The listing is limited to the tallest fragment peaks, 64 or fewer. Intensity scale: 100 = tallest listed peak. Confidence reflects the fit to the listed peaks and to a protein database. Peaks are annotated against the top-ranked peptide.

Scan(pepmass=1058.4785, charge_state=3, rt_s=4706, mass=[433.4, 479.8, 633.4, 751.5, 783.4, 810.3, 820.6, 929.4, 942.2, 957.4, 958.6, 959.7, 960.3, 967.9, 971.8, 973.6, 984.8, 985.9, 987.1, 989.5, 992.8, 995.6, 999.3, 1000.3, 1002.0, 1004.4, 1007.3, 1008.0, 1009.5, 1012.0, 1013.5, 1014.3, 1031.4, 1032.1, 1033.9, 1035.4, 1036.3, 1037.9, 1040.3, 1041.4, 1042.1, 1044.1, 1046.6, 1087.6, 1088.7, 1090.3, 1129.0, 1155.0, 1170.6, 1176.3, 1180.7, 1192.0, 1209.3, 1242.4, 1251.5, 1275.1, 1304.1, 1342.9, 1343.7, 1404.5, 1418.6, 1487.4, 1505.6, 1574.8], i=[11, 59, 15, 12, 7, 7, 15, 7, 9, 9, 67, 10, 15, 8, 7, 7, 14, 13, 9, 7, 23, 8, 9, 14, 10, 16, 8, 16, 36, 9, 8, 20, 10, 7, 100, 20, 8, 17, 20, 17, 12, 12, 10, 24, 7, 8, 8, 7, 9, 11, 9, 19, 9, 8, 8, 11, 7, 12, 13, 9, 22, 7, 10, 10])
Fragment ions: 433.4 -> y2+ +GK(tmt) | 633.4 -> y4+ +SL | 958.6 -> y7+ +PPM | 479.8 -> y7++ | 1087.6 -> y8+ +E | 751.5 -> y12++ | 1343.7 -> y22++ | 960.3 -> b6+ | 1418.6 -> b10+ | 1505.6 -> b11+ +S | 1044.1 -> b16++ | 783.4 -> b5-NH3+ | 959.7 -> y7+ 13C | 1088.7 -> y8+ 13C
Best hit: (tmt)-EESPQC(cam)SENQSS(ph)PM(ox)GLEPPMSLGK(tmt)
Match confidence: 0.90
Lower-ranked matches: (tmt)-EESPQC(cam)SENQS(ph)SPM(ox)GLEPPMSLGK(tmt) (confidence 0.05)
The site of the modification is ambiguous.
PTMs: a TMT 6/10/11-plex tag on the N-terminus, carbamidomethylation on C6, phosphorylation on S12, oxidation on M14 and a TMT 6/10/11-plex tag on K24
Monoisotopic mass: 3172.4170 Da
Intensity explained: 30%
Bonds covered: 9 of 23
Protein: Isoform 3 of Ligand-dependent corepressor (LCOR, Q96JN0-3)
Residues: 699-722
Organism: Homo sapiens
Order not shown by the fragments: E1-E2, S3-C6, S7-Q10, P13-L16, P18-M20, S21-L22, G23-K24

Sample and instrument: Biological source: Homo sapiens. Sample details: strain: HEK293T; material: cells; extract: phosphopeptide enrichment (Fe-NTA); fraction: 5. Cleaved with trypsin. Acquisition details: instrument Orbitrap Fusion Lumos, fragmentation CID. Fragments were measured at unit resolution, so match them within 0.5 m/z.